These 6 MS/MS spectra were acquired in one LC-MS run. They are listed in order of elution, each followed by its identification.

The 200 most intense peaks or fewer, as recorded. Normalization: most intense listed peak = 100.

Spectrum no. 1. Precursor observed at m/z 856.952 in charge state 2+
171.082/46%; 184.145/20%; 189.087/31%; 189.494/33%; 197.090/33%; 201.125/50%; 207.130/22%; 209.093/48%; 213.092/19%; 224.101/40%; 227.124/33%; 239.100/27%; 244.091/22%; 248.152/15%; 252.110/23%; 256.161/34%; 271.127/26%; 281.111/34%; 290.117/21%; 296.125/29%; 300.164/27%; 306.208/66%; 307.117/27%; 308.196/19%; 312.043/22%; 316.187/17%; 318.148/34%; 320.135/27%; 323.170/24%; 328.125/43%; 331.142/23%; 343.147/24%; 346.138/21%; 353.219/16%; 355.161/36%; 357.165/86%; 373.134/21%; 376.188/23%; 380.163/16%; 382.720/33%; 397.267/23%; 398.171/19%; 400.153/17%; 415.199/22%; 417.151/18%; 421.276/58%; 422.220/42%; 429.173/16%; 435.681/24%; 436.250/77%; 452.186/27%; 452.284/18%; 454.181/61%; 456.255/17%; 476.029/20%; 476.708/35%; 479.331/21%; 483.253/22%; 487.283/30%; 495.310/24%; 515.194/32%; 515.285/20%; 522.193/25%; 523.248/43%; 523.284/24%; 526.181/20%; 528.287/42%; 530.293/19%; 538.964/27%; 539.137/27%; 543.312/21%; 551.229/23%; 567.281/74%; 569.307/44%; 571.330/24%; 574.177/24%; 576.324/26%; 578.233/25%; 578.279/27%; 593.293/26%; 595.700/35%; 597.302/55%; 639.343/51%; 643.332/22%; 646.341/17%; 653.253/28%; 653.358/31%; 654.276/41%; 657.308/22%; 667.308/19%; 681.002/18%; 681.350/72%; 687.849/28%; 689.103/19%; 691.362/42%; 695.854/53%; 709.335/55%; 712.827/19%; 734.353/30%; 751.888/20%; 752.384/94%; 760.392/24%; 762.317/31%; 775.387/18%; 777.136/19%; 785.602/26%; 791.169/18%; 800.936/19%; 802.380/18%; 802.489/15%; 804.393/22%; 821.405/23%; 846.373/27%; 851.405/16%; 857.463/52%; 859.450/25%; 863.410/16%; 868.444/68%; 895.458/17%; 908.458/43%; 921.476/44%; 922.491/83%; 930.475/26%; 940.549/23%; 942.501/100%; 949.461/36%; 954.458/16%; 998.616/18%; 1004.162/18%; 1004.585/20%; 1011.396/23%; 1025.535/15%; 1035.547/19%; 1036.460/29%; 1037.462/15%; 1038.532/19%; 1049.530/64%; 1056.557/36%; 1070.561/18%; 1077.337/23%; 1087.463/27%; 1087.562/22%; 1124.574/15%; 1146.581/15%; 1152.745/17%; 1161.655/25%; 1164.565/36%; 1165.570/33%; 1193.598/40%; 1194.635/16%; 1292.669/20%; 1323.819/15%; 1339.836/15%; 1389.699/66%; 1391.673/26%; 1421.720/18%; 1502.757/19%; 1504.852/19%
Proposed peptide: LPLPQNEVIADTSSTK 90%
Share of listed intensity explained: 8% | Bonds covered: 6 of 15 | Organism: Rattus norvegicus
Annotation:
421.276  b4
422.220  y4
646.341  b6-NH3
709.335  y7
751.888  y14++
775.387  b7-NH3
804.393  y8-H2O
921.476  y9
1004.585  b9
1164.565  y11
1165.570  y11 iso1
1502.757  y14

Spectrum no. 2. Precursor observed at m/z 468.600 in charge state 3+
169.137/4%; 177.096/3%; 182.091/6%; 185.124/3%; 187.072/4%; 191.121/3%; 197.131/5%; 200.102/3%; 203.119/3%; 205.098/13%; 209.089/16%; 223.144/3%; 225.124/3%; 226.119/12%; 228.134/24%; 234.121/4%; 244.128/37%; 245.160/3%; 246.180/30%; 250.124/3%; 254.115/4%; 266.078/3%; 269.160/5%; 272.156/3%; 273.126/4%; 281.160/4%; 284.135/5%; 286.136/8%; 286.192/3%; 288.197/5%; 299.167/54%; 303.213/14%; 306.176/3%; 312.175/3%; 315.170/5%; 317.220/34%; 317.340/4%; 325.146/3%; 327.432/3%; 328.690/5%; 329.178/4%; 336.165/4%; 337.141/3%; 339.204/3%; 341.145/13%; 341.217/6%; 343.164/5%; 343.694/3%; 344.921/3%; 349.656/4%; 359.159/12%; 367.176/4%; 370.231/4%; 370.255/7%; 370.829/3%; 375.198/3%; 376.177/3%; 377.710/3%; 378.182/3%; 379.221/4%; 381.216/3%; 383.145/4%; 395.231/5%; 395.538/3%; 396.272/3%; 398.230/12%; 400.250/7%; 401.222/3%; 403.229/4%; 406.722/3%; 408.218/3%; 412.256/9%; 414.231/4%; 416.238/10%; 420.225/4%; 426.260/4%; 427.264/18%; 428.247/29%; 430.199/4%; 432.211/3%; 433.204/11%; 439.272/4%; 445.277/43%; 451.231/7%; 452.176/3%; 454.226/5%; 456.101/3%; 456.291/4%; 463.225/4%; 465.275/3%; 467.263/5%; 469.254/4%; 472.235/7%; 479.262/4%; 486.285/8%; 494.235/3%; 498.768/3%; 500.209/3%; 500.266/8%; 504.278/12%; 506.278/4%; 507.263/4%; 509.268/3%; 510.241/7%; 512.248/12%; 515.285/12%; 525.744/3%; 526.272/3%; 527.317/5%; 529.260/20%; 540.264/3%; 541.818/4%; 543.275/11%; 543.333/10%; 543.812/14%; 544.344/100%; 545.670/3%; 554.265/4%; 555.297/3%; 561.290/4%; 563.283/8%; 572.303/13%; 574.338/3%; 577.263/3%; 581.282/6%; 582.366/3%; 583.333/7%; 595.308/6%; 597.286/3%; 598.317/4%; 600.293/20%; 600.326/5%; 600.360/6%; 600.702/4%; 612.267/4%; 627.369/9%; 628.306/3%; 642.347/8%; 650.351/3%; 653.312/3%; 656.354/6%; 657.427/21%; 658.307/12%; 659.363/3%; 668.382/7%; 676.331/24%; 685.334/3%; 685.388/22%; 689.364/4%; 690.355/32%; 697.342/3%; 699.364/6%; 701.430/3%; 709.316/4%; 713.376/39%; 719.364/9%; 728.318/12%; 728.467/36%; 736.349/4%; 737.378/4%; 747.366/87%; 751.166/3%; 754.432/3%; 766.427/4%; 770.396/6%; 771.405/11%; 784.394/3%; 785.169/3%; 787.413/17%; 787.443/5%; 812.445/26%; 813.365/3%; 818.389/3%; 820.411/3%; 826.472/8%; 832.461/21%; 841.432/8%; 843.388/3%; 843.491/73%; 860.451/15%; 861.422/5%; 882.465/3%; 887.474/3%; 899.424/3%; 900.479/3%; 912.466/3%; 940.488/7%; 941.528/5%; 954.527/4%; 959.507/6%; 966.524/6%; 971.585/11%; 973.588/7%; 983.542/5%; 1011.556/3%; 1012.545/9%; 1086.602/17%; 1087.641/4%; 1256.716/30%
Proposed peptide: SFSQLSPLVLGQK 90%
Share of listed intensity explained: 21% | Bonds covered: 4 of 12 | Organism: Rattus norvegicus
Annotation:
223.144  y4++
315.170  y3-NH3
412.256  y8-H2O++
427.264  y4-H2O
428.247  y4-NH3
445.277  y4
527.317  y5-NH3
544.344  y5
563.283  b5
657.427  y6
747.366  b7
832.461  a8
860.451  b8

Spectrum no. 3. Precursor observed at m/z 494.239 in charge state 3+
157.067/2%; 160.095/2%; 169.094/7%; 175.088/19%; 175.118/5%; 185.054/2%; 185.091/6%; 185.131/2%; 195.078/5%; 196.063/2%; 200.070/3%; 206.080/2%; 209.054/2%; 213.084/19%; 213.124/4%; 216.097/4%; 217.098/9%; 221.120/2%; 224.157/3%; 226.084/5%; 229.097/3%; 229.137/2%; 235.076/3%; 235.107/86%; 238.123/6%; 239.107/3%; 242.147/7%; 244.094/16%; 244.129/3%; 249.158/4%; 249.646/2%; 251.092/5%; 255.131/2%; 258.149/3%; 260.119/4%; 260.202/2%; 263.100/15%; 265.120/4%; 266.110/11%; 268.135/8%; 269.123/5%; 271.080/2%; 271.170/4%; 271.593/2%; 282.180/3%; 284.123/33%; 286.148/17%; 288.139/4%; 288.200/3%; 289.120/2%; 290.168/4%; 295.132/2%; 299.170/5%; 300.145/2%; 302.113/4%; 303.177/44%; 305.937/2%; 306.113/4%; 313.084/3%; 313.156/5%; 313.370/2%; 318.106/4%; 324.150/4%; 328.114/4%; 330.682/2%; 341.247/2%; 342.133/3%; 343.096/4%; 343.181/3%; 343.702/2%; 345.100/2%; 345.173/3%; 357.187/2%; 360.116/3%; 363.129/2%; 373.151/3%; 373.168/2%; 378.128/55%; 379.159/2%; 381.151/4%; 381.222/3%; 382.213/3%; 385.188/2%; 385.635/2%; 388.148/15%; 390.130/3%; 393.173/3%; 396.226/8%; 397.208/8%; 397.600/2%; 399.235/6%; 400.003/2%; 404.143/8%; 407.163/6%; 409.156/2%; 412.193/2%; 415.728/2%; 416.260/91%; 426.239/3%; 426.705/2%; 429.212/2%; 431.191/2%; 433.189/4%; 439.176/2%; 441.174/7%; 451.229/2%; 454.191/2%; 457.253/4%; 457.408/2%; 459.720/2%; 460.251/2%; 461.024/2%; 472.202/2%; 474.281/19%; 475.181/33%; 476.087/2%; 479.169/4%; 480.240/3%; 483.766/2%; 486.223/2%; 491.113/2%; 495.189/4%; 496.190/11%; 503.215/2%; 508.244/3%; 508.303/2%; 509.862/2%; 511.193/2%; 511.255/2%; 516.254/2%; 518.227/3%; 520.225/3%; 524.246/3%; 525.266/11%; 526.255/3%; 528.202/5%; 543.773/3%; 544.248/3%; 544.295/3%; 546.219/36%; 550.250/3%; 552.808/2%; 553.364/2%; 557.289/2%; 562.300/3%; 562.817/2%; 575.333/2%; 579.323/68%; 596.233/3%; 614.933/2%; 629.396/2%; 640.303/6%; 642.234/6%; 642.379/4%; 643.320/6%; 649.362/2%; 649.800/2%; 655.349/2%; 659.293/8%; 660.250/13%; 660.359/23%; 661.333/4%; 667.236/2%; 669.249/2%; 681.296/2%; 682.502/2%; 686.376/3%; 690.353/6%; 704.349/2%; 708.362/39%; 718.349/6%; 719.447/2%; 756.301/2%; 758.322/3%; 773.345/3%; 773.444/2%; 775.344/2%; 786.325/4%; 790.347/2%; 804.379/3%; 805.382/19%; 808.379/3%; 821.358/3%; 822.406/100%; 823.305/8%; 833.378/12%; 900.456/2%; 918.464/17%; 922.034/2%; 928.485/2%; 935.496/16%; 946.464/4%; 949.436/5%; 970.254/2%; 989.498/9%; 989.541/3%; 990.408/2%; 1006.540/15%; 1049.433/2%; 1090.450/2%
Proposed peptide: DFDPAINEYIQR 99%
Share of listed intensity explained: 59% | Bonds covered: 10 of 11 | Organism: Rattus norvegicus
Annotation:
175.118  y1
185.091  int DP-CO
213.084  int DP
216.097  int NE-CO
235.107  a2
242.147  int IQ
244.094  int NE
263.100  b2
282.180  int PAI
284.123  int DPA
286.148  y2-NH3
290.168  y4++
299.170  int AIN
303.177  y2
360.116  b3-H2O
378.128  b3
396.226  int PAIN
397.208  int DPAI
399.235  y3-NH3
416.260  y3
431.191  int FDPA
475.181  b4
518.227  a5
525.266  int PAINE
528.202  b5-H2O
543.773  y9-NH3++
546.219  b5
562.300  y4-NH3
579.323  y4
659.293  b6
690.353  y5-H2O
708.362  y5
773.345  b7
805.382  y6-NH3
822.406  y6
918.464  y7-NH3
935.496  y7
989.498  y8-NH3
1006.540  y8

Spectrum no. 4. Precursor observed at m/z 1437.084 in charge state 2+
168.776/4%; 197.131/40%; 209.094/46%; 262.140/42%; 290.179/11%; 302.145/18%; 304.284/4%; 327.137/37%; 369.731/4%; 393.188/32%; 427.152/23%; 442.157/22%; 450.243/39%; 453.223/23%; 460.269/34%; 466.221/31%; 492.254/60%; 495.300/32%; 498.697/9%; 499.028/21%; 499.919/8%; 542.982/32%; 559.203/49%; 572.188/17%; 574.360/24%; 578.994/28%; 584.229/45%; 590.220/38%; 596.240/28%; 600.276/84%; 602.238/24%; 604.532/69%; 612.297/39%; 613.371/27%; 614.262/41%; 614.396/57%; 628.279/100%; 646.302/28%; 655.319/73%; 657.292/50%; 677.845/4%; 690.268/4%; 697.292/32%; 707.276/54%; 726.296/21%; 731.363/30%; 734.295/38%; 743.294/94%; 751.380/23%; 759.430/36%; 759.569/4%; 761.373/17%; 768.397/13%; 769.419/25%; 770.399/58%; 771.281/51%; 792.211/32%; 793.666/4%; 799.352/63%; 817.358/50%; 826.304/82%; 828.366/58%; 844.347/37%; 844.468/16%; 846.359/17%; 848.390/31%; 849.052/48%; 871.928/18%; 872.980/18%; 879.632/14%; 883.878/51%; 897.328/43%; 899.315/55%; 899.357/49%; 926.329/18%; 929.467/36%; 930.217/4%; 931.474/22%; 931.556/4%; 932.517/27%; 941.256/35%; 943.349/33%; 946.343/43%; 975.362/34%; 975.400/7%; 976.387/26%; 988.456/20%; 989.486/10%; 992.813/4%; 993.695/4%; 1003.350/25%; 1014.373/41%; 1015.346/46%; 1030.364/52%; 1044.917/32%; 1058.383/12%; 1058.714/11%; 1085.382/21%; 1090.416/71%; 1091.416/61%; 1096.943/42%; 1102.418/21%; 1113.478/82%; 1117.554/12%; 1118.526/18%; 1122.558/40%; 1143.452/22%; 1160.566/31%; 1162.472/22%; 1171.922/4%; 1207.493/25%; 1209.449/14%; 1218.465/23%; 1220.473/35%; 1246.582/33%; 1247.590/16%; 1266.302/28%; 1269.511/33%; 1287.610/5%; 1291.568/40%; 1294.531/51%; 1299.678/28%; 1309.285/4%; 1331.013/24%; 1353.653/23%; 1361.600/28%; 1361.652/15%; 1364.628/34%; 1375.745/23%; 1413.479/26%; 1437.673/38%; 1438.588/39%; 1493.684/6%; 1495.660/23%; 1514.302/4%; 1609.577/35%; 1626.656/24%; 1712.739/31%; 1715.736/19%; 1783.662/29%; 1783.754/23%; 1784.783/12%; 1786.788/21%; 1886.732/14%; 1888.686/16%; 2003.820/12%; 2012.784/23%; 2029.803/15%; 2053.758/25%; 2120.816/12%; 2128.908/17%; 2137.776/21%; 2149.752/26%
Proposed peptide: FPGYYDTMDAGYMDEEGYLYVMSR 98%
Share of listed intensity explained: 24% | Bonds covered: 15 of 23 | Organism: Rattus norvegicus
Annotation:
302.145  b3
393.188  y3
442.157  int YYD
492.254  y4
600.276  a5
628.279  b5
655.319  y5
743.294  b6
751.380  y6-NH3
768.397  y6
828.366  y13++
844.347  b7
883.878  y15-NH3++
931.474  y7
975.400  b8
1090.416  b9
1091.416  b9 iso1
1143.452  b10-H2O
1218.465  b11
1246.582  y10
1247.590  y10 iso1
1361.600  y11
1609.577  b14-H2O
1712.739  y14
1783.754  y15
2012.784  y17-NH3
2029.803  y17

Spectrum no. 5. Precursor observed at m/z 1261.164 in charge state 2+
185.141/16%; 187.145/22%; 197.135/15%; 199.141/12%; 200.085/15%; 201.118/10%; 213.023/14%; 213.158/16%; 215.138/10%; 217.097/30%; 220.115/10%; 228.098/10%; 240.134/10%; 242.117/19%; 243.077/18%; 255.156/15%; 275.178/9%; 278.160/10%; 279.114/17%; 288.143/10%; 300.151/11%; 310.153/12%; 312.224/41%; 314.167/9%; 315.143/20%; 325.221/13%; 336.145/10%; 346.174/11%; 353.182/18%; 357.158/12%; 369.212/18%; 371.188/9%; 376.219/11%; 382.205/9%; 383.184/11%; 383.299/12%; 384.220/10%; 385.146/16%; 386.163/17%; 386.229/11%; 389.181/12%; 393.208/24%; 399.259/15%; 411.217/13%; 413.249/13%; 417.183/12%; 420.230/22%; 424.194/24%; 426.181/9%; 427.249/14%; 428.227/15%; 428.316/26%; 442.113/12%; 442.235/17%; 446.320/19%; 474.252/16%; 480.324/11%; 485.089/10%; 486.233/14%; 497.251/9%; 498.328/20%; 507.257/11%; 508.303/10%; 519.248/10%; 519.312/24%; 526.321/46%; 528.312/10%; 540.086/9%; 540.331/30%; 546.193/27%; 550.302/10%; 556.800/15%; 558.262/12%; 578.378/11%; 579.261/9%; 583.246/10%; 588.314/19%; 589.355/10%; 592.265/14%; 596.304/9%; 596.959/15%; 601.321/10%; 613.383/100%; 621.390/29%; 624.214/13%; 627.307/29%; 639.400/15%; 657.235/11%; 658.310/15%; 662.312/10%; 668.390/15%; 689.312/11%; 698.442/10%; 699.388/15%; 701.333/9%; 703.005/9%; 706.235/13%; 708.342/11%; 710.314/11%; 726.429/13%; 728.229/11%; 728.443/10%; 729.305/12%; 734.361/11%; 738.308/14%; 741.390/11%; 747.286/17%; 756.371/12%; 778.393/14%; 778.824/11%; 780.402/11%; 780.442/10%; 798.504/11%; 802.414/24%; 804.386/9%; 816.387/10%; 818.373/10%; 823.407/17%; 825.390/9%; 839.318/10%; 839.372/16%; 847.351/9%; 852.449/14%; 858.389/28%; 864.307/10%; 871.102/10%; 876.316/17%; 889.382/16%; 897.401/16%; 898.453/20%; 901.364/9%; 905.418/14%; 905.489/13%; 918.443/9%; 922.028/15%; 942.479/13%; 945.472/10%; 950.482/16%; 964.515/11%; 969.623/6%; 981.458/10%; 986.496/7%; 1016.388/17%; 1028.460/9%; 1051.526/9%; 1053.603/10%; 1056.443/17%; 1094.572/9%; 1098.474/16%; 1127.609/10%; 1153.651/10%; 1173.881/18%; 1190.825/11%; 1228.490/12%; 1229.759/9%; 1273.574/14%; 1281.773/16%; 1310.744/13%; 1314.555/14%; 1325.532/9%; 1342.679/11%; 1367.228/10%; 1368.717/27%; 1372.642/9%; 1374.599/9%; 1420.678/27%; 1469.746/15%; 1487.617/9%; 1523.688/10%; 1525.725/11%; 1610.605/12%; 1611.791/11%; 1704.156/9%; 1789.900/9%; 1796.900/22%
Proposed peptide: LVVVDISPAGTTPGSYLGNFIAAMK 90%
Share of listed intensity explained: 13% | Bonds covered: 9 of 24
Annotation:
213.158  b2
312.224  b3
420.230  y4
498.328  a5
508.303  b5-H2O
526.321  b5
621.390  b6-H2O
627.307  y12-H2O++
639.400  b6
698.442  a7
726.429  b7
898.453  y18++
964.515  y9
1153.651  b12
1368.717  y13
1469.746  y14

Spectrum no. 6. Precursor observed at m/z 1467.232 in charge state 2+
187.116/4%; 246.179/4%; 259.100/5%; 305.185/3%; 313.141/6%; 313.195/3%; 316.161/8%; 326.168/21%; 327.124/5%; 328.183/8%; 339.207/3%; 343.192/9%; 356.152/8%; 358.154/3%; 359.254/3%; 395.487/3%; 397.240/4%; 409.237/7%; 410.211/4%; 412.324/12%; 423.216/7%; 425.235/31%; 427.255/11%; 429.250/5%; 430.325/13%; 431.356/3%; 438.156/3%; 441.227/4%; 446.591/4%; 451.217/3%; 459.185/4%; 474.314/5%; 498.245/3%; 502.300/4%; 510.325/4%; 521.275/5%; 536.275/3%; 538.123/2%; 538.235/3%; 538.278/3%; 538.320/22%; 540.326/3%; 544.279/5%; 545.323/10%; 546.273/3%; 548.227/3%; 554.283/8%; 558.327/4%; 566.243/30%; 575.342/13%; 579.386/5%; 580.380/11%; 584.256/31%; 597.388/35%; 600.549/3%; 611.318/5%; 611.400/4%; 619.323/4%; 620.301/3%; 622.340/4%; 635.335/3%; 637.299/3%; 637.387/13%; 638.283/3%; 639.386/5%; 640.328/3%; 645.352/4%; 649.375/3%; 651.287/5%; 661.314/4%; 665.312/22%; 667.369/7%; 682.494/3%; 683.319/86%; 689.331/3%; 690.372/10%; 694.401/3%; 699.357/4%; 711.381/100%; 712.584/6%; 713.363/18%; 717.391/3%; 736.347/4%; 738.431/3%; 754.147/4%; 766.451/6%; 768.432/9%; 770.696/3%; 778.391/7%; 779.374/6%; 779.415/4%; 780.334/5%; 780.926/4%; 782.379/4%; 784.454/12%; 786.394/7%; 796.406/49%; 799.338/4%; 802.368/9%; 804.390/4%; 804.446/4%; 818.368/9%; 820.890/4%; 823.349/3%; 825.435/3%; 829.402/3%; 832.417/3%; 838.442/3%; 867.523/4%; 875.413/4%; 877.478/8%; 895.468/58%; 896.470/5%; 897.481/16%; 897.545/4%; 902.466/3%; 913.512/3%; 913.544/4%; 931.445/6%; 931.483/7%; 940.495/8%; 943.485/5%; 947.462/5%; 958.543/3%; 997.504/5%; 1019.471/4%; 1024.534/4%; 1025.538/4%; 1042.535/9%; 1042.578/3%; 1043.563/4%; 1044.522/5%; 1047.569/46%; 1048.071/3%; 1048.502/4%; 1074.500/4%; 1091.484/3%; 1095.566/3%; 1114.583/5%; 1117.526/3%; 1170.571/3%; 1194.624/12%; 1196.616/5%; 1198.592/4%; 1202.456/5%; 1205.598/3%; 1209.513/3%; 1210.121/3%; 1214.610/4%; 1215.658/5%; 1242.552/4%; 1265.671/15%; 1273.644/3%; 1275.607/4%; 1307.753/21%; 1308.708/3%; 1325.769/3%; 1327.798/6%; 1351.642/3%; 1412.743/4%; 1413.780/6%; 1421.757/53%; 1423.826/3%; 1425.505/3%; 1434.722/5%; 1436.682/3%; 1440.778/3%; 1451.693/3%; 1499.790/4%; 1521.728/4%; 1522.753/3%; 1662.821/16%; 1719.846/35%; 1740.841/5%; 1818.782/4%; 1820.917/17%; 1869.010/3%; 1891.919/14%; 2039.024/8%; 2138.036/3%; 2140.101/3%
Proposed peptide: EEPIDVIVFATGYSFAFPFLDESIVK 99%
Share of listed intensity explained: 44% | Bonds covered: 17 of 25 | Organism: Rattus norvegicus
Annotation:
246.179  y2
326.168  int PID
328.183  int IDV
356.152  b3
425.235  int PIDV
427.255  int DVIV
451.217  b4-H2O
538.320  int PIDVI
566.243  b5-H2O
575.342  y5
584.256  b5
637.387  int PIDVIV
665.312  b6-H2O
683.319  b6
690.372  y6
778.391  b7-H2O
796.406  b7
877.478  b8-H2O
895.468  b8
896.470  b8 iso1
1024.534  b9-H2O
1025.538  b9-H2O iso1
1042.535  b9
1047.569  y9
1095.566  b10-H2O
1194.624  y10
1196.616  b11-H2O
1214.610  b11
1265.671  y11
1412.743  y12
1434.722  b13
1499.790  y13
1521.728  b14
1662.821  y14
1719.846  y15
1820.917  y16
1891.919  y17
2039.024  y18
2138.036  y19

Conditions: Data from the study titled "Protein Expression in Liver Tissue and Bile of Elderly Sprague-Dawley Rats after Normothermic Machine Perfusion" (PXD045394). Origin (species): Rattus norvegicus. The sample: strain: Sprague-Dawley; material: liver tissue. The sample was digested using trypsin. Source instrument: impact II.